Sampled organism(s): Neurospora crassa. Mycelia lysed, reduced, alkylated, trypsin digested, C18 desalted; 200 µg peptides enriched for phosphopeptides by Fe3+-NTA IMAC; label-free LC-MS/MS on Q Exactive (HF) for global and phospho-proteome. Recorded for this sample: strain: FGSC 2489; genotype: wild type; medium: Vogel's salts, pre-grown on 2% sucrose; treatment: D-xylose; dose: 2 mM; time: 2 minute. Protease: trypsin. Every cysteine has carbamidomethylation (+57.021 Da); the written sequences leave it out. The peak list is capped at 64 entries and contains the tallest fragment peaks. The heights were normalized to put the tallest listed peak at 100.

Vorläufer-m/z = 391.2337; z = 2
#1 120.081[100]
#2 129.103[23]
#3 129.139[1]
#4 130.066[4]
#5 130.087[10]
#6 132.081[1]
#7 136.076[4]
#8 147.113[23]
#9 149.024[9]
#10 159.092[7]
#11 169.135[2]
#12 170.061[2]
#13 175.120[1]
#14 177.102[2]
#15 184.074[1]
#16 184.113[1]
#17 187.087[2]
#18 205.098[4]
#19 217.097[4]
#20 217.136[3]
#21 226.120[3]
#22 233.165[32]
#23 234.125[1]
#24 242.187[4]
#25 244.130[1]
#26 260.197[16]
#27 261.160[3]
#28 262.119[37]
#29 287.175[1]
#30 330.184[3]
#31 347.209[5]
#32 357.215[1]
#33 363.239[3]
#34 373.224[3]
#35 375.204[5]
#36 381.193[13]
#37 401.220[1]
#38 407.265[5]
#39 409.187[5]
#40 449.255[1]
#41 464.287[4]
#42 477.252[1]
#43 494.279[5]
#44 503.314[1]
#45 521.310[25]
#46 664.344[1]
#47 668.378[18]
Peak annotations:
ion	m/z
imm F	120.081
y1-H2O	129.103
y1-NH3	130.087
y1	147.113
internal FG-CO	177.102
internal FG	205.098
a2	233.165
y2-H2O	242.187
y2	260.197
b2	261.160
internal FGG	262.119
a4	347.209
b4	375.204
y3	407.265
internal FGGF	409.187
y4	464.287
y5	521.310
y6	668.378
Rank 1: LFGGFLK, probability 99%
Molecular formula: C40H60N8O8 | Matched intensity: 79% | Bonds covered: 6 of 6 | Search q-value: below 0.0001 | Order not fixed by the main ion series: none